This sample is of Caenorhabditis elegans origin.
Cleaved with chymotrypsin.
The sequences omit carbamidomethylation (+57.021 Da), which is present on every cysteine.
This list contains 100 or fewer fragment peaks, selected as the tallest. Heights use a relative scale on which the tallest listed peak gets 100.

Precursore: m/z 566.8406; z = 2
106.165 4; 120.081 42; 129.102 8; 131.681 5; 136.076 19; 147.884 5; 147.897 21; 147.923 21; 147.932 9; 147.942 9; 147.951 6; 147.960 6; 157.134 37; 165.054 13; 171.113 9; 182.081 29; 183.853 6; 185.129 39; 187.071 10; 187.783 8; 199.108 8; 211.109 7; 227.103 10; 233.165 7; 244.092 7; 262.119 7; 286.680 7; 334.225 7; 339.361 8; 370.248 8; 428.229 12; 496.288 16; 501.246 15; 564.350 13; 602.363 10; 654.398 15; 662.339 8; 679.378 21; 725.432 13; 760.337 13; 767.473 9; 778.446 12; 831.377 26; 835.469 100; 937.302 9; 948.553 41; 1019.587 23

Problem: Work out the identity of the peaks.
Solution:
mz,ion
182.081,y1
564.350,y4
679.378,y5
778.446,y6
835.469,y7
948.553,y8
1019.587,y9
185.129,b2
725.432,b7
157.134,a2
171.113,internal IG
428.229,internal GVDR
136.076,imm. Y

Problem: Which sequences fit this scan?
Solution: LAIGVDRILY
Match confidence: 0.99
Other candidates: -

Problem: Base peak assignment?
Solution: m/z 835.469: y7, the last 7 residues (GVDRILY), charge 1+.